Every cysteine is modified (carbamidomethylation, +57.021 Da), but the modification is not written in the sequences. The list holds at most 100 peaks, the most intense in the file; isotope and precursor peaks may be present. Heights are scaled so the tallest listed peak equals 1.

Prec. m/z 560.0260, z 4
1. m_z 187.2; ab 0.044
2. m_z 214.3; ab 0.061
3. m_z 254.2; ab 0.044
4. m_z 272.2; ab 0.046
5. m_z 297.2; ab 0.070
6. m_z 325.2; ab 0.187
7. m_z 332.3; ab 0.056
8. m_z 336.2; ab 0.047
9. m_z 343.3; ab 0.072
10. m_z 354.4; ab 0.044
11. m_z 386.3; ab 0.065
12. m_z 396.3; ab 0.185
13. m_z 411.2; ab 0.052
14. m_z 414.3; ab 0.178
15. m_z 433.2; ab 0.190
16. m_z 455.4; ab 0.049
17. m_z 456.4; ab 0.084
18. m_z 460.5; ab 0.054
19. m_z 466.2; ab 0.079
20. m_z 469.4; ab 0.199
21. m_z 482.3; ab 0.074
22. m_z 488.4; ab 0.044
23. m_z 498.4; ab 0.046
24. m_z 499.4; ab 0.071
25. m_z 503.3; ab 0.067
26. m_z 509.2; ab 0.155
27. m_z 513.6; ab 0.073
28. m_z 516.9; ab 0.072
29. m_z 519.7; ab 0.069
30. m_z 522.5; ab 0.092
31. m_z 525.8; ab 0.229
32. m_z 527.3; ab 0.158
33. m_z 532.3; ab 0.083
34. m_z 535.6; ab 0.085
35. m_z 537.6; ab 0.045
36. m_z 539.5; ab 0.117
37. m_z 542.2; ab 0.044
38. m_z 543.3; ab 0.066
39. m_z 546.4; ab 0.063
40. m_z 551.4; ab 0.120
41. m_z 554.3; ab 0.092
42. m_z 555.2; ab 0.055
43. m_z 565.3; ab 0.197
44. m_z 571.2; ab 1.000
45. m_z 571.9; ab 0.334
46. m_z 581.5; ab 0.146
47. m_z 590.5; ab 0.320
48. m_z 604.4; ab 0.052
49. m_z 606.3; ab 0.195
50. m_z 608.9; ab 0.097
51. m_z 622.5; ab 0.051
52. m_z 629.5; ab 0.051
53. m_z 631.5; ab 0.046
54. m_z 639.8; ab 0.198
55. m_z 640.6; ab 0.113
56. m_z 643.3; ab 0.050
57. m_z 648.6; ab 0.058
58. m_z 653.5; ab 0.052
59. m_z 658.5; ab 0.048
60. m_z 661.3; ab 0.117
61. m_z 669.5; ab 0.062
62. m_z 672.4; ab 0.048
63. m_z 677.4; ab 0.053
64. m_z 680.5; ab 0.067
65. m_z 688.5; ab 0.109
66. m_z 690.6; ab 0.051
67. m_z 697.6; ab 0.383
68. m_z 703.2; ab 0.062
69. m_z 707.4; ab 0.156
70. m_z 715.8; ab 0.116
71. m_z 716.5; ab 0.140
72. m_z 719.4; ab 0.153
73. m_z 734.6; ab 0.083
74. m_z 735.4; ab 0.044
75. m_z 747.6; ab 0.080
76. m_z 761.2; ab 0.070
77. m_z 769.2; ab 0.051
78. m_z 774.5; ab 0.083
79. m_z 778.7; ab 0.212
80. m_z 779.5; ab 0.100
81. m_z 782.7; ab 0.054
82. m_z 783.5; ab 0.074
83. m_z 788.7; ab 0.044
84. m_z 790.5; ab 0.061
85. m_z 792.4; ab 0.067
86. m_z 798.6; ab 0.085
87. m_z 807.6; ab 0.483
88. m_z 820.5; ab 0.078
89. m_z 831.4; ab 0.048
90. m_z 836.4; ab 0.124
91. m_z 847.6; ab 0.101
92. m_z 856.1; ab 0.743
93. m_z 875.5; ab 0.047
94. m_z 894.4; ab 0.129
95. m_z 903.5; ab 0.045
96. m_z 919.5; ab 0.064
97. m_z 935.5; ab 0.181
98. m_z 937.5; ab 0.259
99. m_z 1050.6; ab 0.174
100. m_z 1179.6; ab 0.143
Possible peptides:
- EAAAALPGYDVELTETHHNAK [high]
Monoisotopic mass: 2236.0760 Da; Bond coverage: 15 of 20; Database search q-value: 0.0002; Precursor neutral mass: 2236.075 Da
Ion assignments:
254.2,b3-18
272.2,b3
325.2,b4-18
332.3,y3
343.3,b4
396.3,b5-18
414.3,b5
469.4,y4
509.2,b6-18
525.8,y9^2+
527.3,b6
571.2,y15^3+
590.5,y10^2+
606.3,y5
608.9,y16^3+
639.8,y11^2+
688.5,y12-18^2+
697.6,y12^2+
707.4,y6
798.6,y14-18^2+
807.6,y14^2+
836.4,y7
856.1,y15^2+
919.5,y8-18
937.5,y8
1050.6,y9
1179.6,y10

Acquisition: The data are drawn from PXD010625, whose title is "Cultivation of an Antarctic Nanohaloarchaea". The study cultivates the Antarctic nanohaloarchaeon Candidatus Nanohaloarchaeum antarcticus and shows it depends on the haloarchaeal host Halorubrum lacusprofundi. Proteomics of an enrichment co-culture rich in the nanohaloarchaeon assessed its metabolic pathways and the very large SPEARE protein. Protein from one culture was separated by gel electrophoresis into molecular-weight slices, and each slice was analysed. Sample details: run type: fraction series; organism: Candidatus Nanohaloarchaeum antarcticus with Halorubrum lacusprofundi (enrichment co-culture); material: cells (whole cell protein extract); extract: SDS-PAGE gel slice, in-gel trypsin digest; fraction: gel slice below 52 kDa. The protease here was trypsin. Mass spectrometer used: Orbitrap Fusion Lumos. Expect fragment mass errors of up to 0.5 m/z.